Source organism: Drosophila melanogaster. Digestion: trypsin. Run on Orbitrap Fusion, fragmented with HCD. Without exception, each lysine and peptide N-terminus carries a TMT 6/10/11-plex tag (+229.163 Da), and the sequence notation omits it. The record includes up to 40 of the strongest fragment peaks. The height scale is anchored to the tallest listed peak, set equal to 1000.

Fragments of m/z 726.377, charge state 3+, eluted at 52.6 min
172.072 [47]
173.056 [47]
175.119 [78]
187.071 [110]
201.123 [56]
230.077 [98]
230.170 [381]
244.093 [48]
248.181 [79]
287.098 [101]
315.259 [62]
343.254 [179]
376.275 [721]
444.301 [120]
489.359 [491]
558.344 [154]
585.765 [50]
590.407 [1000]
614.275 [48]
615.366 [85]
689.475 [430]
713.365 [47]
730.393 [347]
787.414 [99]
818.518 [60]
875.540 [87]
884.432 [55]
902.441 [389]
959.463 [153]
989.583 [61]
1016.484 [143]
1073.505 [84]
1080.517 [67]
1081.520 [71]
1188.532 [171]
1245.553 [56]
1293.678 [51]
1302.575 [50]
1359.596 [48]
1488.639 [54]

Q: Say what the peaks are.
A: {"376.275": "y1", "489.359": "y2", "590.407": "y3", "689.475": "y4", "818.518": "y5", "875.540": "y6", "989.583": "y8", "343.254": "b1", "444.301": "b2", "558.344": "b3", "615.366": "b4", "730.393": "b5", "787.414": "b6", "902.441": "b7", "959.463": "b8", "1016.484": "b9", "1073.505": "b10", "1188.532": "b11", "1245.553": "b12", "1302.575": "b13", "1359.596": "b14", "1488.639": "b15", "713.365": "b5-NH3", "884.432": "b7-H2O", "315.259": "a1", "172.072": "int NG", "173.056": "int GD", "187.071": "int GE", "201.123": "int VT", "230.077": "int GDG", "244.093": "int GGE", "287.098": "int NGD", "230.170": "tag ion"}

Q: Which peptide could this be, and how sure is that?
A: LTNGDGDGGGDGGGEVTLK (confidence 0.99)

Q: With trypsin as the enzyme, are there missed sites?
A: No site was missed.